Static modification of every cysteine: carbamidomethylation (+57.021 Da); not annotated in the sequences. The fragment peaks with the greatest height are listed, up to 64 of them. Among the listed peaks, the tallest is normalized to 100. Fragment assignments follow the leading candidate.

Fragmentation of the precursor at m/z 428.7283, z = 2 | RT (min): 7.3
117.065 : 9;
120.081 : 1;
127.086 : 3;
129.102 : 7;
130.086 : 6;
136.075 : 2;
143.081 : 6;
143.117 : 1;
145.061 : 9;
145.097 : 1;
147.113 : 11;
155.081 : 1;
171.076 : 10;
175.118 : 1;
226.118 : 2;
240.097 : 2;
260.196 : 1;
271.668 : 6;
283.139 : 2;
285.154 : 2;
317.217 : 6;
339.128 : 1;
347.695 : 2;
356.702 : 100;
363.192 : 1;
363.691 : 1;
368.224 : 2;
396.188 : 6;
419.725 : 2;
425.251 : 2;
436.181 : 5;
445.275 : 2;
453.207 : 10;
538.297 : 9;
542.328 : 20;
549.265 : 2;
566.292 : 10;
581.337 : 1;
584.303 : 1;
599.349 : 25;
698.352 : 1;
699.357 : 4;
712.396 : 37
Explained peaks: 147.113 is y1, 260.196 is y2, 317.217 is y3, 445.275 is y4, 542.328 is y5, 271.668 is y5++, 599.349 is y6, 712.396 is y7, 356.702 is y7++, 145.061 is b2, 129.102 is y1-H2O, 130.086 is y1-NH3, 240.097 is b3-H2O, 117.065 is a2, 419.725 is p-H2O++, 127.086 is internal GP-CO, 143.081 is internal P(ox)G-CO, 155.081 is internal GP, 171.076 is internal P(ox)G, 226.118 is internal PQ, 283.139 is internal GPQ, 396.188 is internal P(ox)GPQ, 453.207 is internal P(ox)GPQG, 566.292 is internal P(ox)GPQGI
Putative peptide: GSP(ox)GPQGIK [0.90]
Mods: oxidation on P3
Calculated monoisotopic mass: 855.4450 Da
Bonds covered: 7 of 8
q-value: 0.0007
Stretches of unproven order: G1-S2

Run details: Digestion was done with trypsin. Analysis was carried out on LTQ Orbitrap Velos.